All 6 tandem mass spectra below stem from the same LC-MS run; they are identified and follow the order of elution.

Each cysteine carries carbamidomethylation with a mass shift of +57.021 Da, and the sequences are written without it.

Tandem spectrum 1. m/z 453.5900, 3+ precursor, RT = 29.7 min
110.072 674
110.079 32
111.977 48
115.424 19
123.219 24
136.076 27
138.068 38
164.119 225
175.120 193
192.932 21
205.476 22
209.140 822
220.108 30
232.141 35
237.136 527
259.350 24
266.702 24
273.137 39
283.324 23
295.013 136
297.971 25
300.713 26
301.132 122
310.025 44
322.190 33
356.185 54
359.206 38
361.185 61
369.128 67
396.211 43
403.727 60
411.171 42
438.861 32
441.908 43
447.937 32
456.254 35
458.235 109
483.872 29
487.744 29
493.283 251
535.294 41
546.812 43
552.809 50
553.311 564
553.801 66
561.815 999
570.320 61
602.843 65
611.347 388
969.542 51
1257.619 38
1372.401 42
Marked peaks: 110.072 [immonium H] | 136.076 [immonium Y] | 175.120 [y1] | 209.140 [a2] | 237.136 [b2] | 273.137 [int HY-CO] | 301.132 [int HY] | 356.185 [b3-H2O] | 359.206 [y3] | 403.727 [b6++] | 456.254 [y4] | 493.283 [y8++] | 535.294 [y5-H2O] | 552.809 [y9-H2O++] | 553.311 [y5] | 561.815 [y9++] | 570.320 [int HYLR] | 602.843 [y10-NH3++] | 611.347 [y10++]
Call: HVHYLRPPPSR
How sure: 0.99
Competing matches: -
Molecular formula: C62H95N21O14
Bond coverage: 7 of 10
Residues the ladder does not order: Y4-R6, P9-S10

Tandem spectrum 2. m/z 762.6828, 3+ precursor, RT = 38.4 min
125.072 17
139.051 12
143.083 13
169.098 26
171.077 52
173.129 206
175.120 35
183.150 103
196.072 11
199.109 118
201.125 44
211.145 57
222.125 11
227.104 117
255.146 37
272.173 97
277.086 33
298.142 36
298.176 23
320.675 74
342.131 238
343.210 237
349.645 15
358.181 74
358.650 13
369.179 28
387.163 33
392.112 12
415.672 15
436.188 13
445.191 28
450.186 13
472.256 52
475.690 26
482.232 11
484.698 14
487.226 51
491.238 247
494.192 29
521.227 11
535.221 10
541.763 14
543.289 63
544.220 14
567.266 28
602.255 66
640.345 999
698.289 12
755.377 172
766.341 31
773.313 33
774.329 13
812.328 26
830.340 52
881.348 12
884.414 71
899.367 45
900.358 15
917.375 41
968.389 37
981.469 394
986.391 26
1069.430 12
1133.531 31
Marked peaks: 169.098 [int PA] | 173.129 [a2] | 175.120 [y1] | 183.150 [int IP-CO] | 199.109 [int TP] | 201.125 [b2] | 211.145 [int IP] | 227.104 [int PE] | 255.146 [y2-NH3] | 272.173 [y2] | 277.086 [int M[+15.9949]E] | 298.142 [int PAE] | 298.176 [b3] | 320.675 [y6++] | 342.131 [int PED] | 343.210 [y3] | 358.181 [int PIM[+15.9949]] | 369.179 [int PAEA] | 392.112 [int M[+15.9949]ED] | 472.256 [y4] | 482.232 [y9-H2O++] | 487.226 [int PIM[+15.9949]E] | 491.238 [y9++] | 541.763 [y10++] | 543.289 [y5] | 602.255 [int PIM[+15.9949]ED] | 640.345 [y6] | 755.377 [y7] | 884.414 [y8] | 981.469 [y9]
Call: SIPIM[+15.9949]EDGGGGSSTPEDPAEAPR
How sure: 0.99
Competing matches: -
Molecular formula: C93H148N26O39S
Bond coverage: 12 of 22
Residues the ladder does not order: S1-I2, I4-S13

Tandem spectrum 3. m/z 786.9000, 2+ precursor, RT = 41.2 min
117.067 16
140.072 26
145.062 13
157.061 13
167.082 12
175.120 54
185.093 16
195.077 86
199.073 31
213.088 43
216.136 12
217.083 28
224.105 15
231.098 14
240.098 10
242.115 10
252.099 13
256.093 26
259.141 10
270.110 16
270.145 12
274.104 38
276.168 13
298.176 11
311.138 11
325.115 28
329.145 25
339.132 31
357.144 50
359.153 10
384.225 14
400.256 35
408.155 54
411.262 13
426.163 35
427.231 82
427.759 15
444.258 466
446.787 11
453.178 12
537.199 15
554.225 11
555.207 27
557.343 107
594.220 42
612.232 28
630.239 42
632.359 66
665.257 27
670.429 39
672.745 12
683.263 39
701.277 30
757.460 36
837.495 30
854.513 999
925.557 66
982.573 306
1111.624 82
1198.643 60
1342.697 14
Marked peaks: 117.067 [int GS-CO] | 145.062 [int GS] | 167.082 [int PS-H2O] | 175.120 [y1] | 185.093 [int PS] | 199.073 [int SE-H2O] | 213.088 [b2-H2O] | 217.083 [int SE] | 231.098 [b2] | 256.093 [int SEG-H2O] | 259.141 [y2-NH3] | 270.110 [b3-H2O] | 270.145 [int PAT] | 274.104 [int SEG] | 276.168 [y2] | 298.176 [int PSL] | 357.144 [b4-H2O] | 411.262 [int PSLL] | 427.231 [y4-NH3] | 427.759 [y8++] | 444.258 [y4] | 557.343 [y5] | 630.239 [b7-H2O] | 670.429 [y6] | 701.277 [b8-H2O] | 757.460 [y7] | 854.513 [y8] | 925.557 [y9] | 982.573 [y10] | 1111.624 [y11] | 1198.643 [y12] | 1342.697 [y14]
Call: ETGSSEGAPSLLPATR
How sure: 0.99
Competing matches: -
Molecular formula: C65H109N19O26
Bond coverage: 12 of 15
Residues the ladder does not order: E1-T2, G3-S4, P13-A14

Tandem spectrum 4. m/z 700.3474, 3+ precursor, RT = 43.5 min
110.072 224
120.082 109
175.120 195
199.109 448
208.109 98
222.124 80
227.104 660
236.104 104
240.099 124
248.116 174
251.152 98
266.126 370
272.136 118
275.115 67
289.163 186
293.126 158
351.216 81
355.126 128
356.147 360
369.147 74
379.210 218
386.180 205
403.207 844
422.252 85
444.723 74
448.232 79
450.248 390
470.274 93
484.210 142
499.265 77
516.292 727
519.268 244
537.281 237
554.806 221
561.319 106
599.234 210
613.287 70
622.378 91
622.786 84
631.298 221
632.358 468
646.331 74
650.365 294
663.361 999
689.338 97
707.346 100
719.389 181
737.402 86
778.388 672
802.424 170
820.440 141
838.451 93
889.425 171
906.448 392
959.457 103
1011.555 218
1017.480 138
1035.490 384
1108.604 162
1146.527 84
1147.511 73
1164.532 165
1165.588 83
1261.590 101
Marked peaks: 110.072 [immonium H] | 120.082 [immonium F] | 175.120 [y1] | 199.109 [int TP] | 227.104 [int PE] | 248.116 [b3-H2O] | 251.152 [int HL] | 266.126 [b3] | 272.136 [y2-NH3] | 289.163 [y2] | 351.216 [a4] | 356.147 [int PEE] | 379.210 [b4] | 386.180 [y3-NH3] | 403.207 [y3] | 422.252 [a5] | 444.723 [y7-H2O++] | 450.248 [b5] | 499.265 [y4-NH3] | 516.292 [y4] | 519.268 [b6-H2O] | 537.281 [b6] | 599.234 [int PEEQD] | 622.786 [y10-NH3++] | 631.298 [y10++] | 632.358 [b7-H2O] | 646.331 [y5-NH3] | 650.365 [b7] | 663.361 [y5] | 719.389 [b8-H2O] | 737.402 [b8] | 778.388 [y6] | 820.440 [b9-H2O] | 838.451 [b9] | 889.425 [y7-NH3] | 906.448 [y7] | 1017.480 [y8-H2O] | 1035.490 [y8] | 1146.527 [y9-H2O] | 1147.511 [y9-NH3] | 1164.532 [y9] | 1261.590 [y10]
Call: GAHLASISTPEEQDFINNR
How sure: 0.99
Competing matches: -
Molecular formula: C89H139N27O32
Bond coverage: 16 of 18
Residues the ladder does not order: G1-H3

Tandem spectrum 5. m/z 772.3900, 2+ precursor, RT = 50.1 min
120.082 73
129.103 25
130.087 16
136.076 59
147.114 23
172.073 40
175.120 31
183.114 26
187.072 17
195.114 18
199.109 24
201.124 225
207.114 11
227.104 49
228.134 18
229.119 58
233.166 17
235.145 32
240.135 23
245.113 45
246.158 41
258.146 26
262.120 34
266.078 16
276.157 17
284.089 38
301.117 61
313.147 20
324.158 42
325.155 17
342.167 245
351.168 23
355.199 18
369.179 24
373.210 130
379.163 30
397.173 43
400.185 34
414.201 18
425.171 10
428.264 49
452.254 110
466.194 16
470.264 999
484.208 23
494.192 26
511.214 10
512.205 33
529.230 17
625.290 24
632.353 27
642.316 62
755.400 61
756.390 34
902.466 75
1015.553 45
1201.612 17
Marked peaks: 120.082 [immonium F] | 129.103 [y1-H2O] | 130.087 [y1-NH3] | 147.114 [y1] | 172.073 [int NG] | 187.072 [int GE] | 195.114 [int PP] | 199.109 [int PE-CO] | 201.124 [a2] | 227.104 [int PE] | 228.134 [int LN] | 229.119 [b2] | 258.146 [y2-H2O] | 276.157 [y2] | 301.117 [int NGE] | 324.158 [int PPE] | 325.155 [b3-H2O] | 355.199 [y3-H2O] | 373.210 [y3] | 400.185 [b4] | 414.201 [int LNGE] | 452.254 [y4-H2O] | 470.264 [y4] | 511.214 [b5-H2O] | 512.205 [b5-NH3] | 529.230 [b5] | 625.290 [b6-NH3] | 642.316 [b6] | 755.400 [y7] | 902.466 [b8] | 1015.553 [y9] | 1201.612 [y11]
Call: DLNGELFLGDPPEK
How sure: 0.99
Competing matches: -
Molecular formula: C69H106N16O24
Bond coverage: 11 of 13
Residues the ladder does not order: D1-L2, G9-D10

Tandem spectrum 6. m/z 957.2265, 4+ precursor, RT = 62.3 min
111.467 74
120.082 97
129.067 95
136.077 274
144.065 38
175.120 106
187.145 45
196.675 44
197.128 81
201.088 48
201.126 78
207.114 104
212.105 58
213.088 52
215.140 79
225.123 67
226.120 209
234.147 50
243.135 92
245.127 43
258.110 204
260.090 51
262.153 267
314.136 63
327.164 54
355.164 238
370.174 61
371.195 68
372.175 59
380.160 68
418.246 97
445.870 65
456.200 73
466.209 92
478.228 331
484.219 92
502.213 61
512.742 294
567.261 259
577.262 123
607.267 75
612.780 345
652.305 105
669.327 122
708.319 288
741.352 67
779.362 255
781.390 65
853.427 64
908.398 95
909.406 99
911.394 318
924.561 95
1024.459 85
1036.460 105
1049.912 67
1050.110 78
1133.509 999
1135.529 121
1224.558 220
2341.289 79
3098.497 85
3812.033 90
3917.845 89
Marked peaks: 175.120 [y1] | 187.145 [int TL-CO] | 197.128 [int TL-H2O] | 201.088 [int EA] | 201.126 [int VT] | 212.105 [b2] | 215.140 [int TL] | 225.123 [int LE-H2O] | 226.120 [int PQ] | 243.135 [int LE] | 245.127 [y2-NH3] | 258.110 [int QE] | 260.090 [int SDG] | 262.153 [y2] | 355.164 [int PQE] | 370.174 [b4] | 371.195 [int ELQ] | 466.209 [b5-H2O] | 478.228 [y4] | 484.219 [b5] | 567.261 [y10++] | 607.267 [y5] | 652.305 [b7] | 708.319 [y6] | 779.362 [y7] | 908.398 [y8] | 909.406 [y8 M+1] | 911.394 [b10] | 1024.459 [b11] | 1036.460 [y9] | 1133.509 [y10] | 1224.558 [b13]
Call: NPASNPASDGLEAIVTVTETLEELQLPQEATESESR
How sure: 0.90
Competing matches: -
Molecular formula: C160H261N43O65
Bond coverage: 16 of 35
Residues the ladder does not order: N1-P2, A3-S4, P6-A7, S8-G10, E12-A13, I14-L26, S33-E34

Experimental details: The sample was taken from Homo sapiens. How were the ions fragmented? By HCD.